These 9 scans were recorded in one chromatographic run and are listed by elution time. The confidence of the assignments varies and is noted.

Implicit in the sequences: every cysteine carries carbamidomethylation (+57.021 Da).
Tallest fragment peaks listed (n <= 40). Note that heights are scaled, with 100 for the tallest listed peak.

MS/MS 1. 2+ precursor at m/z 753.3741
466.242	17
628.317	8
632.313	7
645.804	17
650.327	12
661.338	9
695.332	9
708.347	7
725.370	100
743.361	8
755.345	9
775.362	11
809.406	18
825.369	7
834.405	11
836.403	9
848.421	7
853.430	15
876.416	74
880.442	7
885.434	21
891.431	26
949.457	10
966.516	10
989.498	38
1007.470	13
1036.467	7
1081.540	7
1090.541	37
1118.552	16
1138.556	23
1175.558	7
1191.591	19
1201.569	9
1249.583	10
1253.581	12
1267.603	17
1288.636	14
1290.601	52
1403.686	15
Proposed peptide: HLNQMAPLYSDSK at M+2
Assignment confidence: 0.60
Explained peaks: 809.41 [y7], 880.44 [y8], 1253.58 [y11], 695.33 [b6], 775.36 [b7-17], 1138.56 [b10-17], 743.36 [parent-18(2+)]

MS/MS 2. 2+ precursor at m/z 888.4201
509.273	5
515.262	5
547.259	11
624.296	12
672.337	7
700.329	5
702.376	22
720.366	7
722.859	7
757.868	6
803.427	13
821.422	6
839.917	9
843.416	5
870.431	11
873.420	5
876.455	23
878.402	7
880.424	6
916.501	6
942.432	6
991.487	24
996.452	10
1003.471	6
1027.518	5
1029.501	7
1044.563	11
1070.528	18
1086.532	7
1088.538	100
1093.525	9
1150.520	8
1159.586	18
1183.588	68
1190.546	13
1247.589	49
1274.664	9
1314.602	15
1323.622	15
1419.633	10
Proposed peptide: CPGGNEDQLTPTDITR at M+2
Assignment confidence: 0.90
Explained peaks: 702.38 [y6], 803.43 [y7], 916.50 [y8], 1044.56 [y9], 1159.59 [y10], 878.40 [parent-18(2+)]

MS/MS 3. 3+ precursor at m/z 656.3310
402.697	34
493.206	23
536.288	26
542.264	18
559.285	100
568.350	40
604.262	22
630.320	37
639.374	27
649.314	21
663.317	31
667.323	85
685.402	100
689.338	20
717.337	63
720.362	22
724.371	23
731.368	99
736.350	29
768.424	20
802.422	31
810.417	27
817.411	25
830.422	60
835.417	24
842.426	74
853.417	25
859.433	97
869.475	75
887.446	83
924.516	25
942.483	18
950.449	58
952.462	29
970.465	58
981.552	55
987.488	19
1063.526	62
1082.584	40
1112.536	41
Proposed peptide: HADVLMHVIDVSGTTNEK at M+1
Assignment confidence: 0.90
Explained peaks: 649.31 [y6], 736.35 [y7], 835.42 [y8], 950.45 [y9], 1063.53 [y10], 536.29 [b5], 667.32 [b6], 402.70 [b7(2+)], 817.41 [y8-18]

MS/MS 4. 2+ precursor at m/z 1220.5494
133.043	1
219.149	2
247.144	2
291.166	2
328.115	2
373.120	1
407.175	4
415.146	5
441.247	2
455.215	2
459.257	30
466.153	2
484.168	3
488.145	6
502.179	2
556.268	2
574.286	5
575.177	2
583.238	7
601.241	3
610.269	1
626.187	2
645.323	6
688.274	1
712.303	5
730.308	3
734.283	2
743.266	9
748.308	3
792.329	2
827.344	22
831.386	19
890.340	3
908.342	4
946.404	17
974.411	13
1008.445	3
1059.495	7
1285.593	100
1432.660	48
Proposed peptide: FVCPDDSSVFPEIDGEADPASGK at M+1
Assignment confidence: 0.99
Explained peaks: 291.17 [y3], 459.26 [y5], 574.29 [y6], 645.32 [y7], 831.39 [y9], 946.40 [y10], 1059.50 [y11], 1285.59 [y13], 1432.66 [y14], 247.14 [b2], 407.18 [b3], 734.28 [b6], 908.34 [b8], 441.25 [y5-18], 556.27 [y6-18], 1008.45 [y20-17(2+)], 601.24 [b5-18], 890.34 [b8-18], 219.15 [a2], 328.12 [PDD internal], 373.12 [CPD internal], 415.15 [PDDS internal], 455.22 [PEID internal], 488.15 [CPDD internal], 502.18 [PDDSS internal], 133.04 [imm. C(cam)]

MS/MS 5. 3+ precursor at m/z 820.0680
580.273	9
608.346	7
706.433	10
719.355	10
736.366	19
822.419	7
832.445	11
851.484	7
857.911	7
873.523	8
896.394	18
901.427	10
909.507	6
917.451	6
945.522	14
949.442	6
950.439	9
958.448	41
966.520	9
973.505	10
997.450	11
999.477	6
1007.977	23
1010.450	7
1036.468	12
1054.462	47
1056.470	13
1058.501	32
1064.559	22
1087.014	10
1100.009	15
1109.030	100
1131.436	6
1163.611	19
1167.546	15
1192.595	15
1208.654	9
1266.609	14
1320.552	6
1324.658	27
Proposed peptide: IQTTVNSITPDVLGTCGVFEER and a sodium ion in place of a proton (+21.982 Da), position not fixed by the fragments
Assignment confidence: 0.90
Explained peaks: 580.27 [y4], 736.37 [y6], 896.39 [y7], 997.45 [y8], 1054.46 [y9], 1167.55 [y10], 1266.61 [y11], 857.91 [y15(2+)], 901.43 [y16(2+)], 958.45 [y17(2+)], 1007.98 [y18(2+)], 1058.50 [y19(2+)], 1109.03 [y20(2+)], 1192.60 [b11], 1036.47 [y9-18], 949.44 [y17-18(2+)], 999.48 [y18-17(2+)], 1100.01 [y20-18(2+)]

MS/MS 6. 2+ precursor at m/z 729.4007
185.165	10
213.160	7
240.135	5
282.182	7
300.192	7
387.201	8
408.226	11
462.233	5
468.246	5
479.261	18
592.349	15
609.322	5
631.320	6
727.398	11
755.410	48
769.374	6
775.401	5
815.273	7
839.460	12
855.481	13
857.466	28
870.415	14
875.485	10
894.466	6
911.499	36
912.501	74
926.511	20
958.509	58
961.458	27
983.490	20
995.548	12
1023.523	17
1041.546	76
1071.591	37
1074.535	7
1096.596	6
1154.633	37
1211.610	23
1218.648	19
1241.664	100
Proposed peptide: unassigned

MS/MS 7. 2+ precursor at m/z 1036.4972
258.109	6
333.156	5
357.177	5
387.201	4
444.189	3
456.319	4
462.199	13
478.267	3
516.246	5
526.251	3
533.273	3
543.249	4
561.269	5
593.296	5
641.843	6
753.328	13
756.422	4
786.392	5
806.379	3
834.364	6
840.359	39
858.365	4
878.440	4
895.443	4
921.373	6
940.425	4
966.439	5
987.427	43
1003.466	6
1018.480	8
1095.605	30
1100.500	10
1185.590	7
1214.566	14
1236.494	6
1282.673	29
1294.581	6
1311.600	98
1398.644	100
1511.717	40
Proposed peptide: GFQEVISPNIFSCDLW[+31.9898]K
Assignment confidence: 0.90
Explained peaks: 478.27 [y3], 593.30 [y4], 753.33 [y5], 840.36 [y6], 987.43 [y7], 1100.50 [y8], 1214.57 [y9], 1311.60 [y10], 1398.64 [y11], 1511.72 [y12], 333.16 [b3], 462.20 [b4], 561.27 [b5], 1294.58 [y10-17], 444.19 [b4-18], 543.25 [b5-18], 533.27 [a5], 258.11 [QE internal], 357.18 [QEV internal]

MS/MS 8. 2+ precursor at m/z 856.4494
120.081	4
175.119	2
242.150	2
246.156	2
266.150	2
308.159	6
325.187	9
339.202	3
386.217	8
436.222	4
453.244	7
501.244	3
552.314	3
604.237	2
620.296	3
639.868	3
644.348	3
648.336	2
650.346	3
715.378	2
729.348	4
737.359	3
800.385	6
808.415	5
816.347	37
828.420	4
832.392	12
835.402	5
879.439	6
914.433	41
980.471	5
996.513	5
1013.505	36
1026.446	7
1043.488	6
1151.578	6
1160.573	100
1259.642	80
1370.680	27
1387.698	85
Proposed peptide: NPIQVFVNAVEN[+0.9840]GGPR
Assignment confidence: 0.98
Explained peaks: 175.12 [y1], 386.22 [y4], 501.24 [y5], 729.35 [y7], 800.39 [y8], 914.43 [y9], 1013.51 [y10], 1160.57 [y11], 1259.64 [y12], 1387.70 [y13], 325.19 [b3], 453.24 [b4], 552.31 [b5], 1370.68 [y13-17], 308.16 [b3-17], 436.22 [b4-17], 242.15 [IQ internal], 339.20 [PIQ internal], 120.08 [imm. F]

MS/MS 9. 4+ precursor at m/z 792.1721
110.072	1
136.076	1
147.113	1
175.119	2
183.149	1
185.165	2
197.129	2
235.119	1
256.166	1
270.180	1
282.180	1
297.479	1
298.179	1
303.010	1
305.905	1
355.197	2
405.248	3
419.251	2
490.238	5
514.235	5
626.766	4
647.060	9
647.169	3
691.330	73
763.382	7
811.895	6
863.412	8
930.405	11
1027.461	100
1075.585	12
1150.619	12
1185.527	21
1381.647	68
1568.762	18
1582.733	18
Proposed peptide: LVGYVILEDFPALIAAVPVSAPHSSEPW[+31.9898]R
Assignment confidence: 0.40
Explained peaks: 175.12 [y1], 490.24 [y3], 930.41 [y7], 1027.46 [y8], 514.24 [y8(2+)], 1185.53 [y10], 1381.65 [y12], 691.33 [y12(2+)], 811.90 [y15(2+)], 270.18 [b3], 185.17 [a2], 197.13 [VP internal], 235.12 [PH internal], 256.17 [IAA internal], 282.18 [PAL internal], 355.20 [PVSA internal], 110.07 [imm. H], 136.08 [imm. Y]

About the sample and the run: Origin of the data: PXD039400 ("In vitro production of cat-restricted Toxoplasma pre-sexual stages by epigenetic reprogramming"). Species listed for the study: Homo sapiens and Toxoplasma gondii RH. The sample: strain: RH AP2XII-1 mAID / AP2XI-2 mAID; material: infected human foreskin fibroblast cells; genotype: AP2XII-1 and AP2XI-2 conditional double knockdown (auxin-inducible degron); treatment: indole-3-acetic acid (AP2 depletion); time: 48 h; medium: DMEM with 10% fetal bovine serum. Protein digestion was performed with trypsin. Data acquired on Q Exactive HF.